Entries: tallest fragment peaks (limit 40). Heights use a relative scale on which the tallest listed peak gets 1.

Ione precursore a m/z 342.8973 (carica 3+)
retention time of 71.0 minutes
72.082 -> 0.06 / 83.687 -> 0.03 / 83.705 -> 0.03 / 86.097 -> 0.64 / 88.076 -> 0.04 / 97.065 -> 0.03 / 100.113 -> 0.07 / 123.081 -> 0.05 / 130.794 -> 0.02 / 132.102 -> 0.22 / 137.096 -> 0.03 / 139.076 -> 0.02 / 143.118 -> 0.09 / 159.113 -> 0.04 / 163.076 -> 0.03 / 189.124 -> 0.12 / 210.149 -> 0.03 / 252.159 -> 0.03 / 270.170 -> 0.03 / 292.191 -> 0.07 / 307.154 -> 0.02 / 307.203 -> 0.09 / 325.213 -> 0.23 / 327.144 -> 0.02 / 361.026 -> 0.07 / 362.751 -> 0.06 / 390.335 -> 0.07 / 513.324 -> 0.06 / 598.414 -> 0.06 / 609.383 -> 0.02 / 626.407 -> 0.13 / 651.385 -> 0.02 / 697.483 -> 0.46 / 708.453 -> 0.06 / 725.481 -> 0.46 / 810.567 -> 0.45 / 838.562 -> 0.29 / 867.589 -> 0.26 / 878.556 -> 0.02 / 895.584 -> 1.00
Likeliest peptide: RVRTLVLGL
Confidence in the match: near certain
Alternatives: n/a
Chemical formula: C46H87N15O11
Theoretical neutral mass: 1025.6709 Da
Cleavages seen: 5 of 8
Measured neutral mass: 1025.670 Da
Order taken from the database: R1-T4
Annotation: 895.584 [b8]; 86.097 [imm L/I]; 697.483 [a6]; 725.481 [b6]; 810.567 [a7]; 838.562 [b7]; 867.589 [a8]; 132.102 [y1]; 626.407 [b5]; 189.124 [y2]; 598.414 [a5]; 72.082 [imm V]; 708.453 [b6-NH3]; 513.324 [b4]; 878.556 [b8-NH3]; 609.383 [b5-NH3]

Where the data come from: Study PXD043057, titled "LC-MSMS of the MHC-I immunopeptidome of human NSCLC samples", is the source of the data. Origin (species): Homo sapiens. The sample: material: lung tumor tissue; clinical group: non-small cell lung carcinoma; extract: MHC class I immunoprecipitation (W6/32), eluted peptides. Prep note: protease digestion skipped. Measurements were performed with orbitrap as the instrument.